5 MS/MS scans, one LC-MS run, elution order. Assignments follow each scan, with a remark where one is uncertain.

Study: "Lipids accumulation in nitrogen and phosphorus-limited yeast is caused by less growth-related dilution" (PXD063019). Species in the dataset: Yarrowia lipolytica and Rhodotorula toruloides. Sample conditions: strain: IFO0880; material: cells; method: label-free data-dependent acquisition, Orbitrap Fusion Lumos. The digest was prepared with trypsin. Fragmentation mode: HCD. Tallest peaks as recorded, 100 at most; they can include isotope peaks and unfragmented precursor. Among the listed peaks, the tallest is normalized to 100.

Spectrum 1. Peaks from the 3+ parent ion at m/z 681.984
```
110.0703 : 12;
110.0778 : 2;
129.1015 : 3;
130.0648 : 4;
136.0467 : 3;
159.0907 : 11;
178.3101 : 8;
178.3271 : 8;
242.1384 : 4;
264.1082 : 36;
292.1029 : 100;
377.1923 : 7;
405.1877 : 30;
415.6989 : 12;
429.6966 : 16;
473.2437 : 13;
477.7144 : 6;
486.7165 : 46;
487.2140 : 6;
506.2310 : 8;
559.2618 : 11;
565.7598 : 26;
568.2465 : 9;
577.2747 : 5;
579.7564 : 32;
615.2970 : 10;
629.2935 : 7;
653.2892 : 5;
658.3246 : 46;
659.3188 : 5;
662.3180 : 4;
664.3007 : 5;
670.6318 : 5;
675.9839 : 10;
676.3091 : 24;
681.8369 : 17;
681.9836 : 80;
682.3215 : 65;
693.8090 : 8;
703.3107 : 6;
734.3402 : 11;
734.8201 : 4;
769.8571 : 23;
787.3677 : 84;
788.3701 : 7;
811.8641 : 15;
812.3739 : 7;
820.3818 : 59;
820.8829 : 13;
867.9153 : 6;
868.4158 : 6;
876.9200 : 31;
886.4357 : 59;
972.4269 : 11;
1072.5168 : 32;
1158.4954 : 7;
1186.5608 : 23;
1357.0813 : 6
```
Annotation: y5 at 473.2437, y7 at 658.3246, y8 at 787.3677, y9 at 886.4357, y10 at 1072.5168, y11 at 1186.5608, y12++ at 662.3180, y14++ at 734.3402, y15++ at 769.8571, y16++ at 820.3818, y17++ at 876.9200, b3 at 292.1029, b4 at 405.1877, b5 at 506.2310, b6 at 577.2747, b7 at 664.3007, b9++ at 429.6966, b10 at 972.4269, b10++ at 486.7165, b11 at 1158.4954, b11++ at 579.7564, b12++ at 629.2935, b13++ at 693.8090, y16-NH3++ at 811.8641, y17-H2O++ at 867.9153, b6-H2O at 559.2618, b8-H2O at 703.3107, b10-H2O++ at 477.7144, a3 at 264.1082, a4 at 377.1923, parent-H2O+++ at 675.9839, parent-NH3+++ at 676.3091, parent+++ at 681.9836, imm(H) at 110.0703, imm(W) at 159.0907, b10++ 13C at 487.2140, parent+++ 13C at 682.3215, y8 13C at 788.3701, y16++ 13C at 820.8829, y17-H2O++ 13C at 868.4158
Top candidate: D(-18.01)GHLTASGHNWVEGQGSGPR (85%); or something unlisted (15%)

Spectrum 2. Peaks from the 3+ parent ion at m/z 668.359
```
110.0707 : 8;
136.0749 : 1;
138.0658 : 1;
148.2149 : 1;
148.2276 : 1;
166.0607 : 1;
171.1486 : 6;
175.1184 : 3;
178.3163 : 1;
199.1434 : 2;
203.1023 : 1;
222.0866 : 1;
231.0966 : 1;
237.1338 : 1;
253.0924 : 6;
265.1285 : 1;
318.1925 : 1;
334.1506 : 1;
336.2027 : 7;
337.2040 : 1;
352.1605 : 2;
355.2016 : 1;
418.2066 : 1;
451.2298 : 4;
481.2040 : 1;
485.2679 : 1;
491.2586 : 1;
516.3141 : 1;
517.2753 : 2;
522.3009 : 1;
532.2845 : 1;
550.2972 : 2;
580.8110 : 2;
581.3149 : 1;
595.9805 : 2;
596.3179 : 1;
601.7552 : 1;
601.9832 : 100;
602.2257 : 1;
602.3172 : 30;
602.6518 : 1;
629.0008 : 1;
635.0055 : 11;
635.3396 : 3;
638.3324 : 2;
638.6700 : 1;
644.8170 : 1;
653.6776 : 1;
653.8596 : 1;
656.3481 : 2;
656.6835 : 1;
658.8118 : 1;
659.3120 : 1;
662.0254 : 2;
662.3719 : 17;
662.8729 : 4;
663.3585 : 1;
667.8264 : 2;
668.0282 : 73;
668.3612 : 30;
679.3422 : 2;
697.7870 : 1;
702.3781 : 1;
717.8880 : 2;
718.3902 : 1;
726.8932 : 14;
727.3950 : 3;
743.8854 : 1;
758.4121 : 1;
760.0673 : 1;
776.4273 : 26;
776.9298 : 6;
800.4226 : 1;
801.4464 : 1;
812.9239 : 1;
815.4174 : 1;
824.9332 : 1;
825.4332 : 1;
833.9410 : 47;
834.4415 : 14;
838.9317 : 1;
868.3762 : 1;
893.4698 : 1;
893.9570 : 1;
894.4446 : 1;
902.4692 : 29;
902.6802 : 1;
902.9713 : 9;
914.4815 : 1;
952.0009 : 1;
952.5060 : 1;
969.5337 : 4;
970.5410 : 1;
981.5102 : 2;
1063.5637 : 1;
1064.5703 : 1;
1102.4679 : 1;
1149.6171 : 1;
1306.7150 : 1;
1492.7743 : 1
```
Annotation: y1 at 175.1184, y4 at 516.3141, y6 at 702.3781, y7 at 801.4464, y9 at 969.5337, y9++ at 485.2679, y12++ at 662.3719, y13++ at 726.8932, y14++ at 776.4273, y15++ at 833.9410, y16++ at 902.4692, y16+++ at 601.9832, y17++ at 952.0009, y17+++ at 635.0055, b2 at 199.1434, b3 at 336.2027, b4 at 451.2298, b5 at 550.2972, b6 at 679.3422, b9++ at 517.2753, b14++ at 743.8854, b15++ at 800.4226, b17++ at 914.4815, y12-NH3 at 1306.7150, y12-NH3++ at 653.8596, y13-H2O++ at 717.8880, y15-H2O++ at 824.9332, y15-NH3++ at 825.4332, y16-H2O++ at 893.4698, y16-NH3++ at 893.9570, b3-H2O at 318.1925, b5-H2O at 532.2845, a2 at 171.1486, a5 at 522.3009, parent-H2O+++ at 662.0254, parent+++ at 668.0282, internal VH at 237.1338, internal HD at 253.0924, internal VHD at 352.1605, internal HDVE at 481.2040, imm(H) at 110.0707, b3 13C at 337.2040, y16+++ 13C at 602.3172, y16+++ 13C2 at 602.6518, y17+++ 13C at 635.3396, y12++ 13C at 662.8729, parent+++ 13C at 668.3612, y13-H2O++ 13C at 718.3902, y13++ 13C at 727.3950, y14++ 13C at 776.9298, y15++ 13C at 834.4415, y16++ 13C at 902.9713, y17++ 13C at 952.5060, y9 13C at 970.5410
Top candidate: VVHDVEPTRPAVGELVER isolated at M+1 (90%)

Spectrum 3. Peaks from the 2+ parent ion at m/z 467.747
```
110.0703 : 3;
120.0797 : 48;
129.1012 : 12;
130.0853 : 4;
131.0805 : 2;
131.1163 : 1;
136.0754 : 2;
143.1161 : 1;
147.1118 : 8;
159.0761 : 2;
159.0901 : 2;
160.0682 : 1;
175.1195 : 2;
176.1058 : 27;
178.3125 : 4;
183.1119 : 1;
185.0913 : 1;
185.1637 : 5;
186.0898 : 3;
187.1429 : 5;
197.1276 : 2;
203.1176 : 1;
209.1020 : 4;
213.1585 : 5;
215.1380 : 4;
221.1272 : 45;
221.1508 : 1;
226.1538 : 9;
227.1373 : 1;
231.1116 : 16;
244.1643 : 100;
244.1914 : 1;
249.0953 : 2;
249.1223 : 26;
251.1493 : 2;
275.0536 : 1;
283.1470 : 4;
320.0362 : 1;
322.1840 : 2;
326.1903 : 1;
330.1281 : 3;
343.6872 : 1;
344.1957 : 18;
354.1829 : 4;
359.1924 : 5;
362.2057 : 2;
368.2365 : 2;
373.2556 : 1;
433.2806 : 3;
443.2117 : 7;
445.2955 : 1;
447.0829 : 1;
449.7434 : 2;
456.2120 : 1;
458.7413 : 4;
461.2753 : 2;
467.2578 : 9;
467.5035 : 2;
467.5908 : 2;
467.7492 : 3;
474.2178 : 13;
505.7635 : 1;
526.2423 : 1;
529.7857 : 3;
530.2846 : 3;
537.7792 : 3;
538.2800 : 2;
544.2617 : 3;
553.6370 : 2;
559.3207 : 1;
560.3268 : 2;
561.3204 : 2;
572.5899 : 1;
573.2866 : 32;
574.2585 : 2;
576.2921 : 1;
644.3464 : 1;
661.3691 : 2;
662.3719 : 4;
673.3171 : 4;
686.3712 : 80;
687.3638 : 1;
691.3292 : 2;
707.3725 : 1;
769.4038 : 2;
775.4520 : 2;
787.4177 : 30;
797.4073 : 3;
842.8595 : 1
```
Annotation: y1 at 147.1118, y2 at 244.1643, y3 at 359.1924, y4 at 474.2178, y5 at 573.2866, y6 at 686.3712, y6++ at 343.6872, y7 at 787.4177, b2 at 249.1223, b3 at 362.2057, b4 at 461.2753, b5 at 576.2921, b6 at 691.3292, y1-H2O at 129.1012, y1-NH3 at 130.0853, y2-H2O at 226.1538, y2-NH3 at 227.1373, y4-H2O at 456.2120, y7-H2O at 769.4038, b2-H2O at 231.1116, b3-H2O at 344.1957, b6-H2O at 673.3171, a2 at 221.1272, a4 at 433.2806, parent-H2O++ at 458.7413, parent++ at 467.7492, internal LV-CO at 185.1637, internal TL-CO at 187.1429, internal TL-H2O at 197.1276, internal LV at 213.1585, internal TL at 215.1380, internal VDD at 330.1281, internal LVDD at 443.2117, imm(F) at 120.0797
Top candidate: FTLVDDPK (99%)

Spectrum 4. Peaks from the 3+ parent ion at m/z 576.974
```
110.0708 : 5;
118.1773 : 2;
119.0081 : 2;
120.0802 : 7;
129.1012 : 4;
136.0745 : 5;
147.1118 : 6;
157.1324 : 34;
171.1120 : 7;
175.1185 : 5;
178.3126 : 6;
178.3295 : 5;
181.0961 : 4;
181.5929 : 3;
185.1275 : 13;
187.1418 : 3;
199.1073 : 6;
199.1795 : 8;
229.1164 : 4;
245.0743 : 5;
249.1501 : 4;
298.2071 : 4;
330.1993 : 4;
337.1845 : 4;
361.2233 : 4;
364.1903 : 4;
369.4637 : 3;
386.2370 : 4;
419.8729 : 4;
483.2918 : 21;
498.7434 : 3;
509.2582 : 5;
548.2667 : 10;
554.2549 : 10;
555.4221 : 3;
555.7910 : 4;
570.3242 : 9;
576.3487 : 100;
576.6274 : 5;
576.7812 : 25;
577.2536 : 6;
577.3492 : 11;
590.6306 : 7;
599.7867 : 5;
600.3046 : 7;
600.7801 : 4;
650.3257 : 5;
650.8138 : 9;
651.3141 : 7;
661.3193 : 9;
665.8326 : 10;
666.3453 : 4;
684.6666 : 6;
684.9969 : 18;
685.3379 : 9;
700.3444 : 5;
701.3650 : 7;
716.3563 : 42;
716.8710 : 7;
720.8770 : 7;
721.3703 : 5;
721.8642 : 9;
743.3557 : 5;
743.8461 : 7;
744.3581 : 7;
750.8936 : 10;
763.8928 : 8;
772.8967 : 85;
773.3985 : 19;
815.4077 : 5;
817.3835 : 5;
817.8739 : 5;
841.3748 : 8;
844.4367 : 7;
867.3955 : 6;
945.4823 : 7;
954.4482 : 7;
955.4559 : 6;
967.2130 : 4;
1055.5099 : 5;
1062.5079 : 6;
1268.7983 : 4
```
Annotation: y1 at 147.1118, y4 at 386.2370, y5 at 483.2918, y6 at 570.3242, y7 at 701.3650, y9 at 945.4823, y12++ at 665.8326, y13++ at 716.3563, y14++ at 772.8967, b2 at 185.1275, b3 at 298.2071, b13++ at 720.8770, y1-H2O at 129.1012, y11-NH3++ at 600.3046, y14-H2O++ at 763.8928, a2 at 157.1324, internal PPAA at 337.1845, imm(F) at 120.0802, y14++ 13C at 773.3985
Top candidate: AILTNRDPFMSPPAAK (99%)

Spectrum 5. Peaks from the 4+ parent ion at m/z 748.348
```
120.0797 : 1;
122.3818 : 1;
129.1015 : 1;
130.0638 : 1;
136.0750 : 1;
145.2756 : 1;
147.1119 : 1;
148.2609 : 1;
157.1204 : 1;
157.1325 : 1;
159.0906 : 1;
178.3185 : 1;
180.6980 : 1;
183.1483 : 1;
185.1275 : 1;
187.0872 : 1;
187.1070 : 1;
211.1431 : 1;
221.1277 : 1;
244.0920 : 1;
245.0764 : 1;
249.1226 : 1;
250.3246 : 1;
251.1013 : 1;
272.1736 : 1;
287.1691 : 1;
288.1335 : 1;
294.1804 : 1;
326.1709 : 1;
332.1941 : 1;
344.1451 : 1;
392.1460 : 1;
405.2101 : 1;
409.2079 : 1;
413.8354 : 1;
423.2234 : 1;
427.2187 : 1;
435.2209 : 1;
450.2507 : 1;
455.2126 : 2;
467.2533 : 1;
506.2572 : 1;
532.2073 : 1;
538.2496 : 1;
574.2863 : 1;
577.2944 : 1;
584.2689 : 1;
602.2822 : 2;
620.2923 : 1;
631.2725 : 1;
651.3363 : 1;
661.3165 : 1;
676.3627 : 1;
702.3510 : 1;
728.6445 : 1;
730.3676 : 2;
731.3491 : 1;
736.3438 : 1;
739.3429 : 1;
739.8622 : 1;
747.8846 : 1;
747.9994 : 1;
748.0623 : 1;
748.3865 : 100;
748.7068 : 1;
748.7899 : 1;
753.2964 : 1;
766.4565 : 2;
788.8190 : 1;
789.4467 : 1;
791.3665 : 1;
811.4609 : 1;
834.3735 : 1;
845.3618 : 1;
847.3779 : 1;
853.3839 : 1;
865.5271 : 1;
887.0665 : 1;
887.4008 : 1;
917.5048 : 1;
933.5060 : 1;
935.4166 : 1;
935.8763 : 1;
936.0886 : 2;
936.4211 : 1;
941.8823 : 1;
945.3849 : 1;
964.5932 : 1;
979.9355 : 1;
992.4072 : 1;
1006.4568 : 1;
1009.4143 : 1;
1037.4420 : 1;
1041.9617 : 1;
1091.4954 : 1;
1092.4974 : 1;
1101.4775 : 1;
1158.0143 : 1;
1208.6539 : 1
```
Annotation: y1 at 147.1119, y4 at 435.2209, y5 at 506.2572, y6 at 577.2944, y7 at 676.3627, y8 at 789.4467, y9 at 917.5048, y13++ at 651.3363, y20++ at 1006.4568, y22++ at 1092.4974, b2 at 185.1275, b3 at 332.1941, y1-H2O at 129.1015, y9-H2O++ at 450.2507, a2 at 157.1325, imm(F) at 120.0797
Top candidate: AIFTGESTTANGDMAALPTADQLVAASSNK + a calcium ion in place of two protons (+37.947 Da) (site open) (40%); or something unlisted (60%)